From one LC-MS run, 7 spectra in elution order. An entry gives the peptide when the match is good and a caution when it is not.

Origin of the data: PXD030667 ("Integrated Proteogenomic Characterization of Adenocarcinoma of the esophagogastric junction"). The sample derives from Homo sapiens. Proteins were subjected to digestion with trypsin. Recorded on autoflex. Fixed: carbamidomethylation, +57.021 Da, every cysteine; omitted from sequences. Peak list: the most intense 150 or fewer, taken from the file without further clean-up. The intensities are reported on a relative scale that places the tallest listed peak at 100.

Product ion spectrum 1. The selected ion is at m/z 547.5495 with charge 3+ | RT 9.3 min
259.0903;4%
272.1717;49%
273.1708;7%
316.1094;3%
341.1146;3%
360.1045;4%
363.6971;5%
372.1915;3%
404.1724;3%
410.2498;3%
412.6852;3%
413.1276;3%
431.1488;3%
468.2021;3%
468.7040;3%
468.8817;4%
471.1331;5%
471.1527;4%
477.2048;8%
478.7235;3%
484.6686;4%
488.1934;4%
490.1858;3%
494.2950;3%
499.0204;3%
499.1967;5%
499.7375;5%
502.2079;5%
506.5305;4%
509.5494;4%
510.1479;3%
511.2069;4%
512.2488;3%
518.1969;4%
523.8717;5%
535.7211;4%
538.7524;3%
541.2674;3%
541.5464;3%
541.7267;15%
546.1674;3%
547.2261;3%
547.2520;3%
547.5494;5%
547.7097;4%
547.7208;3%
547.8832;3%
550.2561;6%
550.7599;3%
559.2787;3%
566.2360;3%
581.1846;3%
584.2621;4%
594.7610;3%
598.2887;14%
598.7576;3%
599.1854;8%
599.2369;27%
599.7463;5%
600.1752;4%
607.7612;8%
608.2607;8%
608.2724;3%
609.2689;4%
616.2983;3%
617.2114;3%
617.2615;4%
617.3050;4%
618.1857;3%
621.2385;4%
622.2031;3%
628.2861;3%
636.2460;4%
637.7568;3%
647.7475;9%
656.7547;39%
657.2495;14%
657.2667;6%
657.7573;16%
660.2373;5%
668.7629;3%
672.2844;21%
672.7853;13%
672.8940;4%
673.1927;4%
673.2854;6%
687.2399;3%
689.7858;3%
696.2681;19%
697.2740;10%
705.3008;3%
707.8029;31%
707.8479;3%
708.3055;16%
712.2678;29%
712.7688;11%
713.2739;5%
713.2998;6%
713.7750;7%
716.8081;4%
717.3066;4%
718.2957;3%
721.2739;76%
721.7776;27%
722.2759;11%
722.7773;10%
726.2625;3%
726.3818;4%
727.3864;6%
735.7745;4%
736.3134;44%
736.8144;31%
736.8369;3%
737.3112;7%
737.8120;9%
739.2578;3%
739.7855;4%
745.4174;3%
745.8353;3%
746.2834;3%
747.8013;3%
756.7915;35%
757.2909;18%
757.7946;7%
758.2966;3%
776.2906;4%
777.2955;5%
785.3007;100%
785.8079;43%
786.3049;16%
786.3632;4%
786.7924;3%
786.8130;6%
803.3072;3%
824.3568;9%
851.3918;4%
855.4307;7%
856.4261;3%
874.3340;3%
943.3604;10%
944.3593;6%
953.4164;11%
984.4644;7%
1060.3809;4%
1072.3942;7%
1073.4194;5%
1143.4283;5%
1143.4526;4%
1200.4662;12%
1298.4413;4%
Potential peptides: {"AGAEDDEEKGEGT[Phospho]PR": "very strong"}
Fragment assignments:
259.0903  internal-EE
272.1717  y(2)
360.1045  internal-EDD
363.6971  y(7)-H3PO4 2+
404.1724  y(7)-NH3 2+
412.6852  y(7) 2+
468.2021  y(8)-H2O 2+
468.7040  y(8)-H2O 2+ isotope
477.2048  y(8) 2+
502.2079  internal-DEEK
523.8717  y(14) 3+
541.2674  y(5)-H3PO4
541.5464  p-H2O 3+
541.7267  y(9) 2+
547.5494  p 3+
547.8832  p 3+ isotope
550.2561  y(10)-H3PO4 2+
550.7599  y(10)-H3PO4 2+ isotope
598.2887  y(6)-H3PO4
599.2369  y(10) 2+
607.7612  y(11)-H3PO4 2+
608.2607  y(11)-H3PO4 2+ isotope
621.2385  y(5)-H2O
636.2460  b(13)-H3PO4 2+
647.7475  y(11)-H2O 2+
656.7547  y(11) 2+
672.2844  y(12)-H3PO4 2+
672.7853  y(12)-H3PO4 2+ isotope
673.2854  y(12)-H3PO4 2+ 2nd isotope
696.2681  y(6)
697.2740  y(6) isotope
707.8029  y(13)-H3PO4 2+
708.3055  y(13)-H3PO4 2+ isotope
712.2678  y(12)-H2O 2+
712.7688  y(12)-H2O 2+ isotope
713.2739  y(12)-H2O 2+ 2nd isotope
713.7750  y(12)-H2O 2+ 3rd isotope
721.2739  y(12) 2+
721.7776  y(12) 2+ isotope
722.2759  y(12) 2+ 2nd isotope
722.7773  y(12) 2+ 3rd isotope
726.3818  y(7)-H3PO4
736.3134  y(14)-H3PO4 2+
736.8144  y(14)-H3PO4 2+ isotope
737.3112  y(14)-H3PO4 2+ 2nd isotope
737.8120  y(14)-H3PO4 2+ 3rd isotope
756.7915  y(13) 2+
757.2909  y(13) 2+ isotope
757.7946  y(13) 2+ 2nd isotope
758.2966  y(13) 2+ 3rd isotope
776.2906  y(14)-H2O 2+
785.3007  y(14) 2+
785.8079  y(14) 2+ isotope
786.3049  y(14) 2+ 2nd isotope
786.8130  y(14) 2+ 3rd isotope
824.3568  y(7)
855.4307  y(8)-H3PO4
953.4164  y(8)
984.4644  y(9)-H3PO4

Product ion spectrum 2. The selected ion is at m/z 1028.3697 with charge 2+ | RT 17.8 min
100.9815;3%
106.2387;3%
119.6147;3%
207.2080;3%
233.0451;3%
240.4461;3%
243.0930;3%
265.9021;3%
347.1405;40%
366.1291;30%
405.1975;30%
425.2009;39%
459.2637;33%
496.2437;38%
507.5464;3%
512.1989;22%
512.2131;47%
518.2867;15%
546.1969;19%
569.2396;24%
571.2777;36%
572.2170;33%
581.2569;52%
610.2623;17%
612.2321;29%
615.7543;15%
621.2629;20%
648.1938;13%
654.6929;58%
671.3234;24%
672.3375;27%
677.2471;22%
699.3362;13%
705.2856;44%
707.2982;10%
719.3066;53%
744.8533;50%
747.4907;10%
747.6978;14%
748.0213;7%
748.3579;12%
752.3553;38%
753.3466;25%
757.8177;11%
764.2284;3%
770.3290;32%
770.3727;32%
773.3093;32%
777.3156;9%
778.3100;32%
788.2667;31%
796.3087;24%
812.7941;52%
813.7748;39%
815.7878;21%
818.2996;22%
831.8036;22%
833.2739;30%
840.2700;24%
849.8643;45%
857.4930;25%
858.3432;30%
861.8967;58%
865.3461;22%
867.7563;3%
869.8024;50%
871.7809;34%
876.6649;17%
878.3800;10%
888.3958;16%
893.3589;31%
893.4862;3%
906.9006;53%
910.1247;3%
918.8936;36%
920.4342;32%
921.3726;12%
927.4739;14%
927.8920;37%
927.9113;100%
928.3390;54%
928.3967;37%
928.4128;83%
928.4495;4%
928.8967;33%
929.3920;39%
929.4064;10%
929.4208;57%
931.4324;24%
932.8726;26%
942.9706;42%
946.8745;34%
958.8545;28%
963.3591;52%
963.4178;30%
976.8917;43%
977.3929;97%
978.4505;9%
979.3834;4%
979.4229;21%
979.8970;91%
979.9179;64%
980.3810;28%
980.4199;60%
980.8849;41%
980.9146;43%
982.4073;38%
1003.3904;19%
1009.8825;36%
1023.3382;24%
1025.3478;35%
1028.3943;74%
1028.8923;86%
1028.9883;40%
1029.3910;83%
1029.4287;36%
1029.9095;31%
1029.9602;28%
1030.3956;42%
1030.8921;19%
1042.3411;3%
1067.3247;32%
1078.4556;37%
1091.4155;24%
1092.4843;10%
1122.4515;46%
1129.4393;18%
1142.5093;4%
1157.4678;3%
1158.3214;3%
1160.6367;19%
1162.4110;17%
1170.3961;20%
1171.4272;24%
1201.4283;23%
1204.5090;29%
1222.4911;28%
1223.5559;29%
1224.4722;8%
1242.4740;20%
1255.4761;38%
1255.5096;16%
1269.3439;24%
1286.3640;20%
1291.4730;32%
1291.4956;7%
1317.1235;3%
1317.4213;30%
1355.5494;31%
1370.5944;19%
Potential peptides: {"ALEQQEAES[Phospho]DSS[Phospho]DTEEK": "weak", "ALEQQEAES[Phospho]DS[Phospho]SDTEEK": "very weak", "ALEQQEAES[Phospho]DSSDT[Phospho]EEK": "very weak", "ALEQQEAESDS[Phospho]S[Phospho]DTEEK": "very weak"}
Fragment assignments under the best match:
405.1975  y(3)
425.2009  b(4)-NH3
621.2629  y(5)
699.3362  b(6)
752.3553  b(7)-H2O
753.3466  b(7)-NH3
770.3727  b(7)
777.3156  y(7)-H3PO4
788.2667  y(6)
871.7809  y(14) 2+
979.3834  p-H3PO4 2+
1269.3439  y(10)-NH3
1286.3640  y(10)

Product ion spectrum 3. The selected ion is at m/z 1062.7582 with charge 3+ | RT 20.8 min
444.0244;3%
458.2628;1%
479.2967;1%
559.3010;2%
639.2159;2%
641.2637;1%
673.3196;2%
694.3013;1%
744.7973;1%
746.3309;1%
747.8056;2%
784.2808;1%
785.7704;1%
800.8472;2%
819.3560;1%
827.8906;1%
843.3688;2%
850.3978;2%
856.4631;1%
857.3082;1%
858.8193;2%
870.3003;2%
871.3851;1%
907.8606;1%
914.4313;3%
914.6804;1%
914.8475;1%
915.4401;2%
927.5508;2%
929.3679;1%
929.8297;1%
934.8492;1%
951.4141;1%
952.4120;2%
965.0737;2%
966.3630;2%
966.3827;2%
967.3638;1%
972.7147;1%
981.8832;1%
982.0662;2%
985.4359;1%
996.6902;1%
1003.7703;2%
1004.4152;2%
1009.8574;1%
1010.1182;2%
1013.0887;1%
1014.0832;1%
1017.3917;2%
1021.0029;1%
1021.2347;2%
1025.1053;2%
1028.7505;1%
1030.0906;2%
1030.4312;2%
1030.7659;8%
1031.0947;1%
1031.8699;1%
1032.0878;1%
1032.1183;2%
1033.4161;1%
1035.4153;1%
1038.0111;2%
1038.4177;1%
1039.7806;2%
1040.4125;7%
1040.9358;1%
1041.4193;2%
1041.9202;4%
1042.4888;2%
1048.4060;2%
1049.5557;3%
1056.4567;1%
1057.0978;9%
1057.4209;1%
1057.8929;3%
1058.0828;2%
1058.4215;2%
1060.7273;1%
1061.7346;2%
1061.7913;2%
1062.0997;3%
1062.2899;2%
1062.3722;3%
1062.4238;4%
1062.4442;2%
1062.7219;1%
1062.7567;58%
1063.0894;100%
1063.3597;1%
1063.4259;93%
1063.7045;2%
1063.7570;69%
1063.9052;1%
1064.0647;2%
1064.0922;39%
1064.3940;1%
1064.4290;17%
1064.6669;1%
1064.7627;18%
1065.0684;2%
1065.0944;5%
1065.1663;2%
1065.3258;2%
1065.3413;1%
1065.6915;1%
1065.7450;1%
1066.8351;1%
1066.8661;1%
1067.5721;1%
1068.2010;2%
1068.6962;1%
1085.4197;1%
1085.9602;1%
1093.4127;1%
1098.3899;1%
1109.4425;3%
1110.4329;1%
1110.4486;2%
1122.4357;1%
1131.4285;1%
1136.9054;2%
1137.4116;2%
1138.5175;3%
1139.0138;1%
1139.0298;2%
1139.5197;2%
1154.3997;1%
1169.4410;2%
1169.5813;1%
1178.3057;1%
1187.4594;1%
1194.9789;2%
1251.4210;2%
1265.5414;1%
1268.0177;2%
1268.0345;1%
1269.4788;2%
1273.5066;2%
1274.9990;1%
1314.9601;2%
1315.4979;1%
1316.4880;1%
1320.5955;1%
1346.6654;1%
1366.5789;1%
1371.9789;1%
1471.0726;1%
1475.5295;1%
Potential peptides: {"MDKHEPHQDSGEEAEGCPS[Phospho]APEETPVDK": "very weak", "MDKHEPHQDS[Phospho]GEEAEGCPSAPEETPVDK": "very weak", "MDKHEPHQDSGEEAEGCPSAPEET[Phospho]PVDK": "very weak"}
Fragment assignments under the best match:
458.2628  y(4)
559.3010  y(5)
641.2637  b(5)
914.4313  y(8)
915.4401  y(8) isotope
985.4359  b(8)-H2O
1030.0906  p-H3PO4 3+
1030.4312  p-H3PO4 3+ isotope
1057.0978  p-NH3 3+
1062.7567  p 3+
1063.0894  p 3+ isotope
1063.4259  p 3+ 2nd isotope
1063.7570  p 3+ 3rd isotope
1136.9054  b(20) 2+
1137.4116  b(20) 2+ isotope
1273.5066  y(23) 2+

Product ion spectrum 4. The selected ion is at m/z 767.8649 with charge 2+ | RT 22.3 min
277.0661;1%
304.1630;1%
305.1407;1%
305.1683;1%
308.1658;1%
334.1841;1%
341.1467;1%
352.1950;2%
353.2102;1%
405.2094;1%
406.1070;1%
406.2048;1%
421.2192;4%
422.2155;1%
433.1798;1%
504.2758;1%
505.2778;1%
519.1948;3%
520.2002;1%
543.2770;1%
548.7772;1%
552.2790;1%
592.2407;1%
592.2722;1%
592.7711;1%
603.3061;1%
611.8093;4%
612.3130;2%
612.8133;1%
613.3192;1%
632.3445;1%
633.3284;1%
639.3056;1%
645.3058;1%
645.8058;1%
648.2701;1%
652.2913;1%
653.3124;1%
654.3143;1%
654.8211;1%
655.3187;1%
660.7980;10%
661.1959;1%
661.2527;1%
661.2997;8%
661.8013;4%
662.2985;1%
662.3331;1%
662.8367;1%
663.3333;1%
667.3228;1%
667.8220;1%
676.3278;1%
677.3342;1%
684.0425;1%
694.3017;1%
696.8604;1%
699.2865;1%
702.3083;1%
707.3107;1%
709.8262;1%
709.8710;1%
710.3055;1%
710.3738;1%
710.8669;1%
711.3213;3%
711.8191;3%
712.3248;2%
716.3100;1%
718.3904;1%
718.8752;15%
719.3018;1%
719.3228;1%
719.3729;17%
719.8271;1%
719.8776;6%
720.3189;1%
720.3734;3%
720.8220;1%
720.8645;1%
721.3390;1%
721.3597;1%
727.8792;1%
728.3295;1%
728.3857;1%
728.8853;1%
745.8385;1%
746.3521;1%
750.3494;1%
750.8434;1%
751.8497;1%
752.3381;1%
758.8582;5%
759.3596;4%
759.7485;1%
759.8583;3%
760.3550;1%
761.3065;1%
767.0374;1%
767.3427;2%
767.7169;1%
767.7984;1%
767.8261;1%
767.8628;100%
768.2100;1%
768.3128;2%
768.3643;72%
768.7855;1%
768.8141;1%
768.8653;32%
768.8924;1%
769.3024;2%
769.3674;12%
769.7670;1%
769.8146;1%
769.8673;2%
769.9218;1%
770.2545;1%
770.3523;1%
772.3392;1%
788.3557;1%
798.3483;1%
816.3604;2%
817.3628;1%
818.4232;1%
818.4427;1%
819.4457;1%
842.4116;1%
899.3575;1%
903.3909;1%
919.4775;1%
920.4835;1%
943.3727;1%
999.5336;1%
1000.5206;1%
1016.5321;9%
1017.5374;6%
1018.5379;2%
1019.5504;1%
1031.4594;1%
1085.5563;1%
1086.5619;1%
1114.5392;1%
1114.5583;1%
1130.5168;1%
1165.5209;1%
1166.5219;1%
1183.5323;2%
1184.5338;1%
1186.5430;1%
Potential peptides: {"ITHS[Phospho]PTVSQVTER": "very strong"}
Fragment assignments:
304.1630  y(2)
305.1683  y(2) isotope
334.1841  b(3)-H2O
352.1950  b(3)
405.2094  y(3)
421.2192  b(4)-H3PO4
504.2758  y(4)
505.2778  y(4) isotope
519.1948  b(4)
520.2002  b(4) isotope
543.2770  y(10)-H3PO4 2+
592.2722  y(10) 2+
592.7711  y(10) 2+ isotope
611.8093  y(11)-H3PO4 2+
612.3130  y(11)-H3PO4 2+ isotope
612.8133  y(11)-H3PO4 2+ 2nd isotope
613.3192  y(11)-H3PO4 2+ 3rd isotope
632.3445  y(5)
652.2913  y(11)-NH3 2+
660.7980  y(11) 2+
661.2997  y(11) 2+ isotope
661.8013  y(11) 2+ 2nd isotope
662.2985  y(11) 2+ 3rd isotope
662.3331  y(12)-H3PO4 2+
662.8367  y(12)-H3PO4 2+ isotope
663.3333  y(12)-H3PO4 2+ 2nd isotope
699.2865  b(6)-H2O
702.3083  y(12)-H2O 2+
711.3213  y(12) 2+
711.8191  y(12) 2+ isotope
712.3248  y(12) 2+ 2nd isotope
718.3904  b(7)-H3PO4
718.8752  p-H3PO4 2+
719.3729  y(6)
758.8582  p-H2O 2+
759.3596  p-H2O 2+ isotope
759.8583  p-H2O 2+ 2nd isotope
760.3550  p-H2O 2+ 3rd isotope
767.8628  p 2+
768.3643  p 2+ isotope
768.8653  p 2+ 2nd isotope
769.3674  p 2+ 3rd isotope
798.3483  b(7)-H2O
816.3604  b(7)
817.3628  b(7) isotope
818.4427  y(7)
819.4457  y(7) isotope
903.3909  b(8)
919.4775  y(8)
920.4835  y(8) isotope
1016.5321  y(9)
1017.5374  y(9) isotope
1018.5379  y(9) 2nd isotope
1031.4594  b(9)
1085.5563  y(10)-H3PO4
1086.5619  y(10)-H3PO4 isotope
1130.5168  b(10)
1165.5209  y(10)-H2O
1166.5219  y(10)-NH3
1183.5323  y(10)
1184.5338  y(10) isotope

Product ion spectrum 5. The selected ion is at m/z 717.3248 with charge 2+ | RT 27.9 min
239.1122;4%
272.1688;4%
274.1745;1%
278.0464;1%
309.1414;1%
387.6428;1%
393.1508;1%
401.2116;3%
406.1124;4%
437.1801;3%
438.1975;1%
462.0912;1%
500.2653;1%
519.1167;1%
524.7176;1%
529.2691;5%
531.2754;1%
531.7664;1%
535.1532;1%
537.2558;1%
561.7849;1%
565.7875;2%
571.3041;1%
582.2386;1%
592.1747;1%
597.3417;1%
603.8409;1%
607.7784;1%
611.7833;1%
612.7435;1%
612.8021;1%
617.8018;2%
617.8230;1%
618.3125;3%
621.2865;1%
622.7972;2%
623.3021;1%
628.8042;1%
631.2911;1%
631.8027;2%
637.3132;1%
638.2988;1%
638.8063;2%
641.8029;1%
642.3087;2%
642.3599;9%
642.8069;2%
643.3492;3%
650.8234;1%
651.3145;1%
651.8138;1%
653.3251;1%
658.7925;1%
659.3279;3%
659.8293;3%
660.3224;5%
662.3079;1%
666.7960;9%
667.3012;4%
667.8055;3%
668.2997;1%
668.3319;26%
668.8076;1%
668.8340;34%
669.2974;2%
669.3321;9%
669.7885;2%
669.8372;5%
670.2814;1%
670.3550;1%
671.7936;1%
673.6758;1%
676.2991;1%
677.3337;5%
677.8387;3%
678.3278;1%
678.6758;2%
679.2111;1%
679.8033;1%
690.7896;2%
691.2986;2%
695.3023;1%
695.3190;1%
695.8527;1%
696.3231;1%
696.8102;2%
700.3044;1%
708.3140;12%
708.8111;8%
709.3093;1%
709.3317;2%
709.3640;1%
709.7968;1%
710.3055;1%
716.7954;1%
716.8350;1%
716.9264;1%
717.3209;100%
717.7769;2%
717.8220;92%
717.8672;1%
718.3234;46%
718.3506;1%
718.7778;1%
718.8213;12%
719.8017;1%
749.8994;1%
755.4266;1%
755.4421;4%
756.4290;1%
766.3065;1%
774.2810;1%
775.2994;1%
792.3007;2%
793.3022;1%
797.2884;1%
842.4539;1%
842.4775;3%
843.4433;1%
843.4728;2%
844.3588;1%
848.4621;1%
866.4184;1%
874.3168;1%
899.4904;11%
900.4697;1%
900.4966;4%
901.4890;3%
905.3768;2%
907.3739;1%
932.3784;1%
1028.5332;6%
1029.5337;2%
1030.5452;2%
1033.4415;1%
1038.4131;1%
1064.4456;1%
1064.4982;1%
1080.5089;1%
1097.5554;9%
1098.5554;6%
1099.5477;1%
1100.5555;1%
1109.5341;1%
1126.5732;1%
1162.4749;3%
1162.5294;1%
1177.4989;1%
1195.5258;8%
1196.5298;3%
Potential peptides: {"THS[Phospho]EGSLLQEPR": "very strong"}
Fragment assignments:
239.1122  b(2)
272.1688  y(2)
387.6428  b(7)-H2O 2+
401.2116  y(3)
406.1124  b(3)
437.1801  b(4)-H3PO4
529.2691  y(4)
535.1532  b(4)
592.1747  b(5)
617.8018  y(11)-H3PO4 2+
642.3599  y(5)
666.7960  y(11) 2+
667.3012  y(11) 2+ isotope
667.8055  y(11) 2+ 2nd isotope
668.3319  p-H3PO4 2+
668.8340  p-H3PO4 2+ isotope
669.3321  p-H3PO4 2+ 2nd isotope
669.8372  p-H3PO4 2+ 3rd isotope
679.2111  b(6)
708.3140  p-H2O 2+
708.8111  p-H2O 2+ isotope
709.3093  p-H2O 2+ 2nd isotope
717.3209  p 2+
717.8220  p 2+ isotope
718.3234  p 2+ 2nd isotope
718.8213  p 2+ 3rd isotope
755.4421  y(6)
774.2810  b(7)-H2O
792.3007  b(7)
793.3022  b(7) isotope
842.4775  y(7)
899.4904  y(8)
900.4966  y(8) isotope
905.3768  b(8)
1028.5332  y(9)
1029.5337  y(9) isotope
1030.5452  y(9) 2nd isotope
1033.4415  b(9)
1064.4982  b(10)-H3PO4
1097.5554  y(10)-H3PO4
1098.5554  y(10)-H3PO4 isotope
1162.4749  b(10)
1177.4989  y(10)-H2O
1195.5258  y(10)
1196.5298  y(10) isotope

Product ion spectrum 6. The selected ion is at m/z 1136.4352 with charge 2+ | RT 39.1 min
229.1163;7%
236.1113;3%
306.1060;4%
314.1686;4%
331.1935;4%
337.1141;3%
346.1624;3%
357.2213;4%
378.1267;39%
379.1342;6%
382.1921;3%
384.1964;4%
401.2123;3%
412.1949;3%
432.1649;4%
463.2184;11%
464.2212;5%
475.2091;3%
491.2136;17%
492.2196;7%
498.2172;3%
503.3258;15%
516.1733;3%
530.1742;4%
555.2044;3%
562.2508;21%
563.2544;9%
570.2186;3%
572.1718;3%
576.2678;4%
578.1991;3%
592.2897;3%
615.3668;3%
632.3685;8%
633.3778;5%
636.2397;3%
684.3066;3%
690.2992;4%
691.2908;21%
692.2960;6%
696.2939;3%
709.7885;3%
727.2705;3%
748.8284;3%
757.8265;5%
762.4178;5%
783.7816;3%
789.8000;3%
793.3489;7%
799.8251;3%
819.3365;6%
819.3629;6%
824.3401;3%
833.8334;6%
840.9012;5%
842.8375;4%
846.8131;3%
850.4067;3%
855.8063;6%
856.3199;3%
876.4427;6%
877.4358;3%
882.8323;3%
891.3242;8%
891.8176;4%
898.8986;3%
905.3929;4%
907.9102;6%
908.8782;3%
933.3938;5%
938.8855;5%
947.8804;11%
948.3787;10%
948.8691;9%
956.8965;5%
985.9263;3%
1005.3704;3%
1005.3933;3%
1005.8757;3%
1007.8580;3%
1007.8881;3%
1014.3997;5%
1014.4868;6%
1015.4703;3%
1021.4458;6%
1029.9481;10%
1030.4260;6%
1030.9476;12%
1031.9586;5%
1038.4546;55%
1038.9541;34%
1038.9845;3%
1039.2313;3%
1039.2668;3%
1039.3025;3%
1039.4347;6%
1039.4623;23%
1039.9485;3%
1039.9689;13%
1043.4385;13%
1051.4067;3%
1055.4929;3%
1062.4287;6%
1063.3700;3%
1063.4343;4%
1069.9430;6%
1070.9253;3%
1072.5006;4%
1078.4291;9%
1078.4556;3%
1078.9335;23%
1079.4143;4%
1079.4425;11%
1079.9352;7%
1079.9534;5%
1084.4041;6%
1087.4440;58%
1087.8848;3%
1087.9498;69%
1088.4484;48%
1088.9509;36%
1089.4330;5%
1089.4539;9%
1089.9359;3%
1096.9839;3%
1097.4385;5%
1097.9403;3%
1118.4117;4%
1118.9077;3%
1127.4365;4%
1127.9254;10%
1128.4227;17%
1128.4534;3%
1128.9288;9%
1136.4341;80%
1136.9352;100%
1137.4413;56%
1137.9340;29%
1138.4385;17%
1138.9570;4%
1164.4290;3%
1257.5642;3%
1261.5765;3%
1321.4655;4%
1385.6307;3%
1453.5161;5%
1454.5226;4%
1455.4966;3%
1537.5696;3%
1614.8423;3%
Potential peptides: {"DFDIAEQNES[Phospho]S[Phospho]DEESLRK": "very strong"}
Fragment assignments:
229.1163  internal-DI
314.1686  internal-IAE
357.2213  internal-SLR
378.1267  b(3)
463.2184  a(4)
464.2212  a(4) isotope
491.2136  b(4)
492.2196  b(4) isotope
503.3258  y(4)
562.2508  b(5)
563.2544  b(5) isotope
632.3685  y(5)
633.3778  y(5) isotope
691.2908  b(6)
692.2960  b(6) isotope
727.2705  y(11) 2+
819.3629  b(7)
846.8131  y(13)-H2O 2+
855.8063  y(13) 2+
876.4427  y(7)
882.8323  y(14)-NH3 2+
891.3242  y(14) 2+
898.8986  y(15)-H3PO4 2+
905.3929  a(8)
933.3938  b(8)
938.8855  y(15)-H2O 2+
947.8804  y(15) 2+
948.3787  y(15) 2+ isotope
1005.3933  y(16) 2+
1014.3997  b(17)-H3PO4 2+
1029.9481  y(17)-H3PO4 2+
1043.4385  y(8)
1062.4287  b(9)
1063.3700  b(17) 2+
1063.4343  b(9) isotope
1078.9335  y(17) 2+
1079.4425  y(17) 2+ isotope
1079.9352  y(17) 2+ 2nd isotope
1079.9534  y(17) 2+ 2nd isotope
1087.4440  p-H3PO4 2+
1087.9498  p-H3PO4 2+ isotope
1088.4484  p-H3PO4 2+ 2nd isotope
1088.9509  p-H3PO4 2+ 3rd isotope
1127.4365  p-H2O 2+
1127.9254  p-NH3 2+
1128.4227  p-NH3 2+ isotope
1128.9288  p-NH3 2+ 2nd isotope
1136.4341  p 2+
1136.9352  p 2+ isotope
1137.4413  p 2+ 2nd isotope
1137.9340  p 2+ 3rd isotope
1321.4655  y(10)-H2O
1453.5161  y(11)
1454.5226  y(11) isotope

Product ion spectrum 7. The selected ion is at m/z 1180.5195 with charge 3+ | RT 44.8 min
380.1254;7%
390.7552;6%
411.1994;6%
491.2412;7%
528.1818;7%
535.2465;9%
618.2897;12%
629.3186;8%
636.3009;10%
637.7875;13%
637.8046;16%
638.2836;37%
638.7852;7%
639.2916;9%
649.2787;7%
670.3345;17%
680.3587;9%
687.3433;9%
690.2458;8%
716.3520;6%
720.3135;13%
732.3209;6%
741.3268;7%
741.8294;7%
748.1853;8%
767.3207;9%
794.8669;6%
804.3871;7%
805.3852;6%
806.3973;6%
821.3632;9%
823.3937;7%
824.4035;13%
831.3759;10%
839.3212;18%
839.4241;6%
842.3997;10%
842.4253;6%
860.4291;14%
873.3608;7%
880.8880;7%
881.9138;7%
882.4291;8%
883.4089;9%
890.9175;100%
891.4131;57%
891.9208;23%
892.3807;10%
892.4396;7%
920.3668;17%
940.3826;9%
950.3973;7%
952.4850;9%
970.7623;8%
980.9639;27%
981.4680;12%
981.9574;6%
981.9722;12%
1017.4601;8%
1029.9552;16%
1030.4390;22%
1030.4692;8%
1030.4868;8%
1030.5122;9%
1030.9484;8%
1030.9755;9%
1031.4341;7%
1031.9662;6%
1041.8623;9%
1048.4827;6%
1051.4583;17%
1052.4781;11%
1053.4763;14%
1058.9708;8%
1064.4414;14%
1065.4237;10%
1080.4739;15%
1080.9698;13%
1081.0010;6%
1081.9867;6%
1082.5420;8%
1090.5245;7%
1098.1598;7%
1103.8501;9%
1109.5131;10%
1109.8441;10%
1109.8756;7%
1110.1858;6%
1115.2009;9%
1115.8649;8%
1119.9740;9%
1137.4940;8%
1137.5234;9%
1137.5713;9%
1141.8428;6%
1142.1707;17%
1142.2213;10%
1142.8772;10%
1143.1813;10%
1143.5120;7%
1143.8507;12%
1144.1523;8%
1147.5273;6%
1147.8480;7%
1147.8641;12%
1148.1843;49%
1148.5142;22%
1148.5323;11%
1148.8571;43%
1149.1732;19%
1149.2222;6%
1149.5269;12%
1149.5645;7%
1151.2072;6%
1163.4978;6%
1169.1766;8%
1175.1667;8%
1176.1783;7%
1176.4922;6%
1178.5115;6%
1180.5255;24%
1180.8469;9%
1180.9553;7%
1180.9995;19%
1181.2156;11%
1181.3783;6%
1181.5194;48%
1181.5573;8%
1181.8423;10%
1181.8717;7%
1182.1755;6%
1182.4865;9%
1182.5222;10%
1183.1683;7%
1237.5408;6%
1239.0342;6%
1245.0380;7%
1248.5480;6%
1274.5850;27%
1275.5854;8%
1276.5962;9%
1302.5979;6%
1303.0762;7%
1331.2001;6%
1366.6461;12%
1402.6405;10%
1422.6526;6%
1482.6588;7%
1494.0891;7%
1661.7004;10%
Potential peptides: {"APVSS[Phospho]TESVIQSNTPT[Phospho]PPPSQPLNETAEEESR": "very weak", "APVS[Phospho]STESVIQSNTPT[Phospho]PPPSQPLNETAEEESR": "very weak", "APVSST[Phospho]ESVIQSNTPT[Phospho]PPPSQPLNETAEEESR": "very weak", "APVSSTES[Phospho]VIQSNTPT[Phospho]PPPSQPLNETAEEESR": "very weak"}
Fragment assignments under the best match:
637.8046  y(11) 2+
649.2787  y(5)
720.3135  y(6)
741.3268  b(8)-H3PO4
821.3632  y(7)
839.3212  b(8)
842.3997  y(15) 2+
881.9138  y(16)-H2O 2+
890.9175  y(16) 2+
891.4131  y(16) 2+ isotope
891.9208  y(16) 2+ 2nd isotope
920.3668  b(9)-H2O
950.3973  y(8)
980.9639  y(18)-H3PO4 2+
981.4680  y(18)-H3PO4 2+ isotope
981.9722  y(18)-H3PO4 2+ 2nd isotope
1029.9552  y(18) 2+
1051.4583  b(10)
1064.4414  y(9)
1080.4739  y(19) 2+
1080.9698  y(19) 2+ isotope
1137.4940  y(20) 2+
1245.0380  y(22) 2+
1248.5480  b(12)-H2O
1274.5850  y(11)
1275.5854  y(11) isotope
1276.5962  y(11) 2nd isotope
1402.6405  y(12)